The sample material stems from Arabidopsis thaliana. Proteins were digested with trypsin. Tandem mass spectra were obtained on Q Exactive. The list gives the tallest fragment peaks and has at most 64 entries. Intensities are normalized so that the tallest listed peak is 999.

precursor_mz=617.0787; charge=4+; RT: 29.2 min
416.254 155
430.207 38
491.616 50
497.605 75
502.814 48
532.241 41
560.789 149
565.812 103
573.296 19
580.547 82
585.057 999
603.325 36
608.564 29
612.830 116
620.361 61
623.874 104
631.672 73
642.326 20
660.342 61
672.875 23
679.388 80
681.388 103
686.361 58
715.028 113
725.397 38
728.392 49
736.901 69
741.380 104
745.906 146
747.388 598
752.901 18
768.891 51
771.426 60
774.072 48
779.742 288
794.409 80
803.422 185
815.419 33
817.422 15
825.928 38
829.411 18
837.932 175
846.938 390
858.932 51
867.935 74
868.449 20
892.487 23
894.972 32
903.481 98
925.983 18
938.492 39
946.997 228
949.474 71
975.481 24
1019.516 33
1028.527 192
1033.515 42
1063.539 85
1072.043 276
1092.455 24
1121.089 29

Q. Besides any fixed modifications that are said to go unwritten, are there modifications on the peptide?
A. None.

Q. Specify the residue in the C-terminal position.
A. R = arginine.

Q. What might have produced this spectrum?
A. KPPSYSISDEDLESRGFLLRR, very strong, 99%

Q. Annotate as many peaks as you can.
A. 416.254 is y10+++ | 430.207 is int ESRG | 497.605 is y12+++ | 502.814 is y8++ | 532.241 is int PPSYS | 560.789 is y19++++ | 573.296 is b5 | 612.830 is parent-NH3++++ | 623.874 is y10++ | 631.672 is y16+++ | 642.326 is b6-H2O | 660.342 is b6 | 672.875 is y11-NH3++ | 681.388 is y11++ | 715.028 is y18+++ | 736.901 is y12-H2O++ | 745.906 is y12++ | 747.388 is y19+++ | 779.742 is y20+++ | 794.409 is y13-H2O++ | 803.422 is y13++ | 837.932 is y14-H2O++ | 846.938 is y14++ | 894.972 is y15-NH3++ | 903.481 is y15++ | 938.492 is y16-NH3++ | 946.997 is y16++ | 975.481 is b9 | 1019.516 is y17-H2O++ | 1028.527 is y17++ | 1063.539 is y18-NH3++ | 1072.043 is y18++